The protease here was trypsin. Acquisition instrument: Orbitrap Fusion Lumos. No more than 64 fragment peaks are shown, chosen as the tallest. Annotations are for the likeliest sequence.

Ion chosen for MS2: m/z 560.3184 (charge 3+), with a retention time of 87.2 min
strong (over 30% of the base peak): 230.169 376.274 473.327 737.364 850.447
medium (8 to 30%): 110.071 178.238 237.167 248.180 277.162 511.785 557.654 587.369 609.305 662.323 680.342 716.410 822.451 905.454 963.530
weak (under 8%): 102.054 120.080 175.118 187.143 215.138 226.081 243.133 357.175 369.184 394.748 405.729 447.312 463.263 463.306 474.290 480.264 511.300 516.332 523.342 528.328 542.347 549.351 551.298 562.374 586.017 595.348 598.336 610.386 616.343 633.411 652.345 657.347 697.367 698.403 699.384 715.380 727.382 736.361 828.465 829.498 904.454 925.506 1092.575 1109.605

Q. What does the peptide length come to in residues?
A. 11 residues.

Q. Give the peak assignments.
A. 376.27 [y(1)], 473.33 [y(2)], 237.17 [y(2)^2], 587.37 [y(3)], 716.41 [y(4)], 829.50 [y(5)], 480.26 [b(2)], 609.31 [b(3)], 680.34 [b(4)], 737.36 [b(5)], 850.45 [b(6)], 963.53 [b(7)], 1092.58 [b(8)], 698.40 [y(4)-H2O], 699.38 [y(4)-NH3], 652.35 [a(4)], 822.45 [a(6)], 215.14 [int LE-CO], 243.13 [int LE], 357.18 [int LEN], 102.05 [imm(E)], 230.17 [tag ion]

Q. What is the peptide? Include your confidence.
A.
- [+229.1629]-SYEAGILENPK[+229.1629], 99%

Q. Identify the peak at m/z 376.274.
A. m/z: 376.274 | Ion: y(1) | Description: the last residue (K), charge 1+